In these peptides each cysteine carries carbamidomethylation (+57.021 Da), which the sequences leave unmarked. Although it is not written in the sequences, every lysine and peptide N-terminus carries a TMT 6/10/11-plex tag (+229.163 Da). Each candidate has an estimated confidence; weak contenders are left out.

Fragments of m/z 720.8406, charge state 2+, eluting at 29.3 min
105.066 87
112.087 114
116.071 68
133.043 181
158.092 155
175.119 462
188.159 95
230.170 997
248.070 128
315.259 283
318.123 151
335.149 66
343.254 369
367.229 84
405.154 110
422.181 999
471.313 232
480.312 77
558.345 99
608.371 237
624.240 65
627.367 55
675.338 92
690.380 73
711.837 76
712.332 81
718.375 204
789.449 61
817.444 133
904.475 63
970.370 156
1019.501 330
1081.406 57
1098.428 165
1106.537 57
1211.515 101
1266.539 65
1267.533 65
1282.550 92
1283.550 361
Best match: LQSCVSDSCR (confidence 99%)
Mods: only the fixed ones
Formula: C53[13C]4H98N17[15N]O21S2
From protein: N-acetylglucosamine-6-sulfatase (gnsb, A0A669DMU6)
Location: 448-457
Residues whose order the peaks leave open: none
Peaks accounted for: 422.181 = y3; 230.170 = whole tag; 175.119 = y1; 343.254 = b1; 1019.501 = b7; 315.259 = a1; 471.313 = b2; 718.375 = b4; 133.043 = imm C(cam); 1098.428 = y9; 970.370 = y8; 158.092 = y1-NH3; 318.123 = y2-NH3; 817.444 = b5; 248.070 = internal-SC; 112.087 = imm R-NH3; 405.154 = y3-NH3; 558.345 = b3; 712.332 = precursor-NH3 2+; 711.837 = precursor-H2O 2+; 690.380 = a4; 335.149 = y2; 624.240 = y5; 904.475 = b6; 789.449 = a5; 1081.406 = y9-NH3; 1106.537 = b8

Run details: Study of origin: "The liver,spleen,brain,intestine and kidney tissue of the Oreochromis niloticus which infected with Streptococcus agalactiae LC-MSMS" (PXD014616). The sample was taken from Oreochromis niloticus niloticus. Nile tilapia were infected with a virulent Streptococcus agalactiae strain (HN016) or its attenuated passage-derived strain (YM001), alongside uninfected controls, to study how the pathogen causes acute meningitis. Host tissues were analysed by TMT-labelled quantitative proteomics with high-pH peptide fractionation. Recorded for this sample: fraction: 10. Digestion: trypsin. For these measurements the instrument was Q Exactive and fragmentation was done by HCD.